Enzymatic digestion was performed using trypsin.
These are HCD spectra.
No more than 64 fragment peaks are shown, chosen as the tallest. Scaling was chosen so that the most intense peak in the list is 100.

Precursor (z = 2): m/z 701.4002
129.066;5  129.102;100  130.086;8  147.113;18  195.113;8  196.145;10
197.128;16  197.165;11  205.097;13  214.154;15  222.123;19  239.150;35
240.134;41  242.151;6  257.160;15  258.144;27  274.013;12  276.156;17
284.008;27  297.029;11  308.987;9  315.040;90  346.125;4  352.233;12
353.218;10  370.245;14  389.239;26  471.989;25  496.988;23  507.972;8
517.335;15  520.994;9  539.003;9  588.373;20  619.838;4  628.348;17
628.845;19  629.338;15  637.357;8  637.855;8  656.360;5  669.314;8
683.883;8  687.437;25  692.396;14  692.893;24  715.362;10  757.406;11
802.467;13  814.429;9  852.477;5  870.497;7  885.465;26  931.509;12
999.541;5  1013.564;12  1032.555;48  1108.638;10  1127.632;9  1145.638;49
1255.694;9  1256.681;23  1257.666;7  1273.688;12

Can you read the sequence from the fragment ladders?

Neutral mass 1400.786 Da (precursor m/z 701.4002, 2+).

y-ion series, C-terminus onward, starting at 19.018 (water plus a proton):
y1 147.113: +128.095 = K
y2 276.156: +129.043 = E
y3 389.239: +113.083 = L/I
y4 517.335: +128.096 = K
y5 588.373: +71.038 = A
y6 687.437: +99.064 = V
y7 802.467: +115.030 = D
y8 931.509: +129.042 = E
y9 1032.555: +101.046 = T
y10 1145.638: +113.083 = L/I
y11 1273.688: +128.050 = Q
From the end of the y ladder to the whole peptide (MH+): 128.11 = K

b series (read from the N-terminus; start 1.007, a proton):
b2 257.160: +256.153 = possibly K + Q
b3 370.245: +113.085 = L/I
b? 715.362: +345.117 = residues left unassigned
b? 814.429: +99.067 = V
b? 885.465: +71.036 = A
b? 1013.564: +128.099 = K
b? 1255.694: +242.130 = possibly E + L/I, or K + N
Between the last b ion and the whole peptide (MH+ - H2O): 128.09 = K

The peptide that matches is KQLTEDVAKLEK, with a calculated mass of 1400.787 Da. These steps cannot tell L from I.

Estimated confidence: 99%
Annotated peaks:
129.102,y1-H2O
130.086,y1-NH3
147.113,y1
214.154,int(QL-CO)
239.150,b2-H2O
240.134,b2-NH3
242.151,int(QL)
257.160,b2
258.144,y2-H2O
276.156,y2
346.125,int(TED)
352.233,b3-H2O
353.218,b3-NH3
370.245,b3
389.239,y3
517.335,y4
588.373,y5
619.838,b11-NH3++
628.348,b11++
628.845,y11-NH3++
637.357,y11++
637.855,y11++ isotope
687.437,y6
692.396,precursor-H2O++
692.893,precursor-NH3++
715.362,b6
802.467,y7
814.429,b7
885.465,b8
931.509,y8
1013.564,b9
1032.555,y9
1108.638,b10-H2O
1127.632,y10-H2O
1145.638,y10
1255.694,b11
1256.681,y11-NH3
1273.688,y11